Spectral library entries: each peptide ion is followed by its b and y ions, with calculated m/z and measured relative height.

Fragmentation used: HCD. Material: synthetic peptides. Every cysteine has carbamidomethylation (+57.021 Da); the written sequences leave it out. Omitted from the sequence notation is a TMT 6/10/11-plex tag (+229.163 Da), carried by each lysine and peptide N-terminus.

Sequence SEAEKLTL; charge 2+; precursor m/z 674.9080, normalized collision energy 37
233.150   0.03 y2
317.202   0.38 b1
446.245   0.59 b2
502.295   0.93 b5(2+)
517.282   0.30 b3
558.837   1.00 b6(2+)
609.361   0.71 b7(2+)
646.325   0.65 b4
703.492   0.38 y4
832.534   0.14 y5
903.571   0.28 y6
1032.614   0.19 y7

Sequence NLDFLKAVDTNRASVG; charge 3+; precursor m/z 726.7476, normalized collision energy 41
175.108   0.06 y2
344.213   0.55 b1
457.297   0.20 b2
489.278   0.06 y5
572.324   1.00 b3
595.371   0.45 b6(2+)
603.321   0.08 y6
630.889   0.34 b7(2+)
673.883   0.11 y11(2+)
680.424   0.20 b8(2+)
704.369   1.00 y7
719.393   0.32 b4
730.425   0.09 y12(2+)
737.937   0.56 b9(2+)
788.461   0.06 b10(2+)
803.959   0.28 y13(2+)
819.396   0.17 y8
832.477   0.22 b5
845.482   0.14 b11(2+)
861.473   0.06 y14(2+)
918.015   0.04 y15(2+)
918.464   0.17 y9
989.501   0.25 y10
1002.568   0.10 b14(2+)
1346.759   0.05 y11

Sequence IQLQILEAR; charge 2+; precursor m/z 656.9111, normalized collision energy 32
175.119   0.34 y1
246.156   1.00 y2
343.254   0.36 b1
375.199   0.03 y3
471.313   0.25 b2
488.283   0.06 y4
584.397   0.15 b3
601.367   0.06 y5
712.456   0.44 b4
729.425   0.10 y6
825.540   0.41 b5
842.509   0.17 y7
938.624   0.25 b6
970.568   0.43 y8
1067.666   0.56 b7
1138.703   0.13 b8

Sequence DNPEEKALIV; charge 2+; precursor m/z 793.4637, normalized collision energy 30
231.170   0.02 y2
345.197   0.19 b1
459.240   0.17 b2
586.322   0.13 b6(2+)
621.840   0.37 b7(2+)
678.382   1.00 b8(2+)
685.335   0.05 b4
734.924   1.00 b9(2+)
772.549   0.05 y5
814.378   0.05 b5
901.592   0.03 y6
1127.687   0.06 y8
1241.730   0.04 y9

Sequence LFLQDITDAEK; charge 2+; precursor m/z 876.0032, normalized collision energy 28
343.254   0.60 b1
376.276   0.47 y1
490.323   0.40 b2
505.318   0.13 y2
576.355   1.00 y3
603.407   0.32 b3
691.382   0.11 y4
704.880   0.02 y10(2+)
731.465   0.20 b4
792.430   0.27 y5
846.492   0.58 b5
905.514   0.43 y6
959.576   0.13 b6
1020.541   0.15 y7
1060.624   0.04 b7
1148.600   0.13 y8
1175.651   0.29 b8
1246.688   0.03 b9
1261.684   0.10 y9
1375.731   0.07 b10
1408.752   0.11 y10

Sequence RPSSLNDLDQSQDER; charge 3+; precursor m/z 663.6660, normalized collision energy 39
175.119   0.26 y1
193.639   0.02 b1(2+)
285.682   0.01 b3(2+)
304.162   0.87 y2
329.198   0.06 b4(2+)
385.740   0.03 b5(2+)
386.271   0.06 b1
419.188   0.04 y3
442.761   0.11 b6(2+)
500.275   1.00 b7(2+)
547.247   0.04 y4
556.817   0.08 b8(2+)
614.330   0.43 b9(2+)
634.279   0.12 y5
678.359   0.08 b10(2+)
721.875   0.03 b11(2+)
762.338   0.14 y6
770.472   0.02 b5
785.905   0.01 b12(2+)
843.418   0.10 b13(2+)
877.365   0.12 y7
884.515   0.02 b6
907.940   0.01 b14(2+)
990.449   0.08 y8
999.542   0.05 b7
1105.476   0.02 y9
1219.519   0.02 y10
1227.653   0.02 b9

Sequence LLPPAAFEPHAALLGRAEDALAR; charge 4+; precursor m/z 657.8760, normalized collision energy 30
175.119   0.04 y1
343.254   0.05 b1
430.277   0.10 y4
456.338   0.28 b2
479.757   0.01 y9(2+)
488.607   0.12 y14(3+)
520.958   0.53 y15(3+)
545.304   0.02 y5
553.391   0.01 b3
563.973   0.02 y16(3+)
592.841   0.04 y11(2+)
612.995   0.06 y17(3+)
628.359   0.13 y12(2+)
636.674   0.04 y18(3+)
651.874   0.04 b10(2+)
663.878   0.26 y13(2+)
687.393   0.03 b11(2+)
692.704   0.02 y20(3+)
721.481   0.17 b5
725.055   0.13 y21(3+)
732.408   0.13 y14(2+)
733.742   0.06 b19(3+)
745.384   0.03 y7
780.934   1.00 y15(2+)
792.518   0.38 b6
845.455   0.17 y16(2+)
918.989   0.12 y17(2+)
939.586   0.08 b7
954.508   0.10 y18(2+)
990.026   0.06 y19(2+)
1038.553   0.05 y20(2+)
1068.629   0.24 b8

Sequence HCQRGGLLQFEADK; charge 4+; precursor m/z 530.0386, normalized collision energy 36
246.155   0.02 y2(2+)
281.674   0.01 y3(2+)
346.854   0.02 b7(3+)
367.229   0.03 b1
376.276   0.45 y1
384.548   0.02 b8(3+)
406.213   0.02 b4(2+)
427.235   0.03 b9(3+)
463.235   0.05 b6(2+)
491.303   0.40 y2
519.777   0.51 b7(2+)
562.340   0.75 y3
576.319   0.59 b8(2+)
640.348   1.00 b9(2+)
691.382   0.24 y4
713.882   0.18 b10(2+)
778.404   0.10 b11(2+)
838.451   0.09 y5
1038.547   0.01 b7
1151.630   0.03 b8
1279.689   0.01 b9